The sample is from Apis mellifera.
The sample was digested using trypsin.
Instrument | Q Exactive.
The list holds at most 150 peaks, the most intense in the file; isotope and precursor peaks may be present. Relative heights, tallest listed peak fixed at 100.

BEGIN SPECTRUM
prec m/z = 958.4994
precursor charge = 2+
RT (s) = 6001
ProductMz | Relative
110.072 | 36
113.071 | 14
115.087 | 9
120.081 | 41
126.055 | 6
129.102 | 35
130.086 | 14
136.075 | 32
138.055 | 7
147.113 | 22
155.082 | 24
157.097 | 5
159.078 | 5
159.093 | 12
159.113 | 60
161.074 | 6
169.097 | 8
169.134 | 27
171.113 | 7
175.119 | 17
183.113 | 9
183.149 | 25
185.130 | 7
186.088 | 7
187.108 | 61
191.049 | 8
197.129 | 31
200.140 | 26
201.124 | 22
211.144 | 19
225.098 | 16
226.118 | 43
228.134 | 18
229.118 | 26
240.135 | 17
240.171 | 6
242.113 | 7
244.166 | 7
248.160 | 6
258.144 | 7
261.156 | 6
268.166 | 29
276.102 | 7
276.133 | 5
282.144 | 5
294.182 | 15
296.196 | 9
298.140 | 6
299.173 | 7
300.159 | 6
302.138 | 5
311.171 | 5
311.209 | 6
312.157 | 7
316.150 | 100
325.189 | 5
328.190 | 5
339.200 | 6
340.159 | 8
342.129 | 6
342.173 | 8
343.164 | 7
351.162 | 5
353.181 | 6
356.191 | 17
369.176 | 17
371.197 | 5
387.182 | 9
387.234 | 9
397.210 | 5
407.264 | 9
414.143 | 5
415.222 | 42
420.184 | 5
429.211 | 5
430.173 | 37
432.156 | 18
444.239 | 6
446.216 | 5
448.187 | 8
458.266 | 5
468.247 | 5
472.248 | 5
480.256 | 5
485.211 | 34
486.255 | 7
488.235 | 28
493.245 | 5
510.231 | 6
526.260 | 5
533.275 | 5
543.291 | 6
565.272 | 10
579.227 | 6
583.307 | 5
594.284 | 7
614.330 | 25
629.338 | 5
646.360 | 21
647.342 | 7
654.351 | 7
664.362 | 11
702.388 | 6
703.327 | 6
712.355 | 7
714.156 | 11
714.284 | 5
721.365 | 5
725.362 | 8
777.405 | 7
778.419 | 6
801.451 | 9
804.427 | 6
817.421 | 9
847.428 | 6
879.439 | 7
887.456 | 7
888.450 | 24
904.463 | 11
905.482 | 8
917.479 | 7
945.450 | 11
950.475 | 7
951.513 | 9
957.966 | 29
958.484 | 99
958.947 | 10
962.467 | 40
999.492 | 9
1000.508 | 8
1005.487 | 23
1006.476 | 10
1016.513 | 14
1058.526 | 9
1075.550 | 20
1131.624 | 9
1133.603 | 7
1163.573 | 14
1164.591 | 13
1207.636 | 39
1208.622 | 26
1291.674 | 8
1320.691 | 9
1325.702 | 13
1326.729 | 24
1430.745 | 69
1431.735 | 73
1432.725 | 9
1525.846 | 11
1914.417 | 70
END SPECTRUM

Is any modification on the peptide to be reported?
No.

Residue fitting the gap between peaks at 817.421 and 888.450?
The distance between the peaks is 71.029, which fits the residue mass of alanine (A), 71.037.

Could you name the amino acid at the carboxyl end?
Serine, S.

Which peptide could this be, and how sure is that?
SVEVAPGIFQAYNAILHS - 99%

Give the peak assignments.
[(356.19, "y3"), (654.35, "y6"), (817.42, "y7"), (888.45, "y8"), (1016.51, "y9"), (1163.57, "y10"), (1430.75, "y13"), (187.11, "b2"), (316.15, "b3"), (415.22, "b4"), (486.26, "b5"), (583.31, "b6"), (225.10, "y2-H2O"), (999.49, "y9-NH3"), (169.10, "b2-H2O"), (298.14, "b3-H2O"), (397.21, "b4-H2O"), (468.25, "b5-H2O"), (159.11, "a2"), (226.12, "APG internal"), (268.17, "VAP internal"), (299.17, "NAI internal"), (325.19, "VAPG internal"), (339.20, "APGI internal"), (420.18, "AYNA internal"), (510.23, "FQAY internal"), (543.29, "PGIFQ internal"), (614.33, "PGIFQA internal"), (110.07, "imm H"), (120.08, "imm F"), (136.08, "imm Y")]

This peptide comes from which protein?
AP complex subunit beta (LOC726187, A0A7M7KXV0), residues 915 to 932.